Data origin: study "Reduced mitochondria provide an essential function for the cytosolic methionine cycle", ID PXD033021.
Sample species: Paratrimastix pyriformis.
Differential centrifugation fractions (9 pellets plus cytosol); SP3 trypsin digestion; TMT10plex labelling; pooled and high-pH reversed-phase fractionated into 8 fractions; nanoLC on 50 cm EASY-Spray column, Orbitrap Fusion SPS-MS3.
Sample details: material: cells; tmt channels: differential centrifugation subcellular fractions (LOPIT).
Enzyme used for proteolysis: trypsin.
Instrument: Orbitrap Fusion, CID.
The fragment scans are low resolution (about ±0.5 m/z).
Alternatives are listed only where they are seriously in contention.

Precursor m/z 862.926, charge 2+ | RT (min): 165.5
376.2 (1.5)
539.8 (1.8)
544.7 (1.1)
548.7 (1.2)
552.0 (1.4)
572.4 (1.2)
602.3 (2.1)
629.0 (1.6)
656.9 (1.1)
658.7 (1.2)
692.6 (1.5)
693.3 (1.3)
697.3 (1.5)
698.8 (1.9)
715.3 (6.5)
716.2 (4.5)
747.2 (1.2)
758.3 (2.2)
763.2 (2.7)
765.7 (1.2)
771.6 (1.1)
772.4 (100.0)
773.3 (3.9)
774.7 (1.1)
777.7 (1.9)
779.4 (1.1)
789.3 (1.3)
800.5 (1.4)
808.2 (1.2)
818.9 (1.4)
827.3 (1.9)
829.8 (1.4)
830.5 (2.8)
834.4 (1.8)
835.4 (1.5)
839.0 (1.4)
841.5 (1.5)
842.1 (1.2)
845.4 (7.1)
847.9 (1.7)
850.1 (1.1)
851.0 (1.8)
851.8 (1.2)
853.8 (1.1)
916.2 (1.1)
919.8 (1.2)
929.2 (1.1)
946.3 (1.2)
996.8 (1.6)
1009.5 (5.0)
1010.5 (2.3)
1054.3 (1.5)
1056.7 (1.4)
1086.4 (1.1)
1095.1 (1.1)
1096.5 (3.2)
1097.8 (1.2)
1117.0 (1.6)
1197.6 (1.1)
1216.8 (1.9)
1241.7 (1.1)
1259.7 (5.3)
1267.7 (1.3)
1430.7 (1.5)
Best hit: (tmt)-DLGSIFM(ox)SYGNIY, 99%
Mods: a TMT 6/10/11-plex tag on the N-terminus and oxidation on M7
Formula: C76[13C]4H118N15[15N]O24S
Calculated mass: 1723.8330 Da
Explained intensity: 13%
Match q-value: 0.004
Neutral mass: 1723.837 Da
Specificity: one end was not made by the enzyme
Residues the ladder does not order: D1-S4, F6-M7, G10-Y13
Assignments: 602.3: b4, 715.3: b5, 845.4: y7-18, 1009.5: b7, 1096.5: b8, 1259.7: b9